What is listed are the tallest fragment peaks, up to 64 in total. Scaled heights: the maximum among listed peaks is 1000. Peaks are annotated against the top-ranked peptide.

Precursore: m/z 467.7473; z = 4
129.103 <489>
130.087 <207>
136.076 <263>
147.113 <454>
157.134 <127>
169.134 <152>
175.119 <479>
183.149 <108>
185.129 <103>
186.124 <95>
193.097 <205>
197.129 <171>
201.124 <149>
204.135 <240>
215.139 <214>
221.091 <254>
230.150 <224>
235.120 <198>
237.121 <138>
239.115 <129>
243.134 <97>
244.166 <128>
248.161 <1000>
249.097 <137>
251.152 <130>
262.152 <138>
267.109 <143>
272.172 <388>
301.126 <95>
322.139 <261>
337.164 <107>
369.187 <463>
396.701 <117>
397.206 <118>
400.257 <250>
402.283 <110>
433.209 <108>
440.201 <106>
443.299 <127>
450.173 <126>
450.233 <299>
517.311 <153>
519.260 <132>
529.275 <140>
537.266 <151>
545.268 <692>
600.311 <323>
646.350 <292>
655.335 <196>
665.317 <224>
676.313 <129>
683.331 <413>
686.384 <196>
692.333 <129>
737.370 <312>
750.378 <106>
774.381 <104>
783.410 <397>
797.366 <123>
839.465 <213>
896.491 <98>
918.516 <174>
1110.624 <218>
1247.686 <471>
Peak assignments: 175.119 [y1 +R], 402.283 [y3 +VK], 517.311 [y4 +D], 646.350 [y5 +E], 783.410 [y6 +H], 896.491 [y7 +L], 1110.624 [y9 +TL], 1247.686 [y10 +H], 774.381 [b13-H2O²⁺], 136.076 [imm Y]
Suggested sequence: QDITYHTLLHEDVKR
P(correct): 99%
Competing matches: none in contention
PTMs: none; Theoretical neutral mass: 1866.9588 Da; Backbone bonds with an ion: 8 of 14; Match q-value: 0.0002; From protein: Citrate synthase (gltA2, A0ABY3Z882); Species: Streptomyces rimosus

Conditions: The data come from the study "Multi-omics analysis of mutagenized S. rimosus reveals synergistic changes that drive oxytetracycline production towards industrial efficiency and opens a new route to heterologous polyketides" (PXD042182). This sample is of Streptomyces rimosus subsp. rimosus origin. Conditions of this sample: material: cells. Peptides were produced with trypsin as the protease. Spectra were acquired on Q Exactive HF. Fragment peaks have been charge-reduced to 1+ wherever their charge could be determined.